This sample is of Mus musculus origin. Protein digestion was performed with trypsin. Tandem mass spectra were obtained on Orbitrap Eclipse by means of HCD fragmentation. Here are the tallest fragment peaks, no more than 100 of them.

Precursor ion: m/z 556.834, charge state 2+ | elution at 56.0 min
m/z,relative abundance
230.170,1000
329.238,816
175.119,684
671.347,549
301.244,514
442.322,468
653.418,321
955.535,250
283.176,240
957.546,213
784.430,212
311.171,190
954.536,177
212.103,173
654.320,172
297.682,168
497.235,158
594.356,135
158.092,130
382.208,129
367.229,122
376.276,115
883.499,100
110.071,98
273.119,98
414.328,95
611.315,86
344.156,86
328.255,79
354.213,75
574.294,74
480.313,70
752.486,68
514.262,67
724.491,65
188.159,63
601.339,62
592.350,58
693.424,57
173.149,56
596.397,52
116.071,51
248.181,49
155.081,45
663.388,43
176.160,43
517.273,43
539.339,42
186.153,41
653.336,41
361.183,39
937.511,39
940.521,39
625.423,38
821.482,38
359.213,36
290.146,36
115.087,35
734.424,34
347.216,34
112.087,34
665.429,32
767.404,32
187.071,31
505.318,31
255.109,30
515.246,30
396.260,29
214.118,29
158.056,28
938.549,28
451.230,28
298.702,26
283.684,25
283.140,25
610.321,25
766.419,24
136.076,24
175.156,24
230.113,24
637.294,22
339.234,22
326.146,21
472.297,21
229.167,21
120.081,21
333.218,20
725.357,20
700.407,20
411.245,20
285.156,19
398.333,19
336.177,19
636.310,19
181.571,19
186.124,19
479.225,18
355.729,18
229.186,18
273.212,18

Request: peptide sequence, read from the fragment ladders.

The precursor ion (m/z 556.834, charge 2+) has a neutral mass of 1111.653 Da.

y series read C-terminus first; origin at water plus a proton (19.018):
y1 175.119: +156.101 = R
y2 290.146: +115.027 = D
y3 361.183: +71.037 = A
y(n) 517.273: +156.090 = a gap, perhaps R, or G + V
y(n) 574.294: +57.021 = G
y(n) 671.347: +97.053 = P
y(n) 784.430: +113.083 = L/I
Gap from the last y ion to MH+: 328.23 = V with the terminal +229.16

b ions: N-terminus first, starting mass one proton (1.007):
b1 329.238: +328.231 = V with the terminal +229.16
b2 442.322: +113.084 = L/I
b4 596.397: +154.075 = a gap, perhaps G + P
b5 653.418: +57.021 = G
b6 752.486: +99.068 = V
b(n) 938.549: +186.063 = a gap, perhaps W, or A + D, or E + G
Whole peptide (MH+, less water) minus the last b ion: 156.10 = R

(+229.16)-VIPGGVADR matches; calculated mass 1111.655 Da. The steps do not tell L from I, so the letters chosen there are not shown by the ladders.

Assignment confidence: near certain, 99%
Labelled peaks:
mz,ion
112.087,Imm-R-NH3
155.081,PG internal
158.092,y1-NH3
175.119,y1
187.071,AD internal
212.103,PGG internal
214.118,GGV internal
230.170,intact tag
273.119,y2-NH3
285.156,GGVA internal
290.146,y2
301.244,a1
311.171,PGGV internal
329.238,b1
336.177,y7++
344.156,y3-NH3
361.183,y3
382.208,PGGVA internal
414.328,a2
442.322,b2
497.235,PGGVAD internal
517.273,y5
574.294,y6
596.397,b4
625.423,a5
653.336,y7-H2O
653.418,b5
654.320,y7-NH3
671.347,y7
724.491,a6
752.486,b6
766.419,y8-H2O
767.404,y8-NH3
784.430,y8
938.549,b8